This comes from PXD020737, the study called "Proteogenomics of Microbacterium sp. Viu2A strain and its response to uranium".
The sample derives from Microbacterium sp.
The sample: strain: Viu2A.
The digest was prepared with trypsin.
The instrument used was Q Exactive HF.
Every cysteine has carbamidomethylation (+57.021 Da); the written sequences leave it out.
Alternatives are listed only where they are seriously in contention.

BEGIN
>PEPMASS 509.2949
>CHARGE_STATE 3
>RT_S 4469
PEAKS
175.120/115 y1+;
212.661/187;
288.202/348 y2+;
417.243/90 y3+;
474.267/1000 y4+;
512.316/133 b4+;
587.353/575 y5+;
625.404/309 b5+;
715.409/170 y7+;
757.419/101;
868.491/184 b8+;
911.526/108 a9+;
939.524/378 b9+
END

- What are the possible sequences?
  1) IRELIADGALGEIR | 99%

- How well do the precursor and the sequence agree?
  With a calculated m/z of 509.2947, the error comes to +0.3 ppm.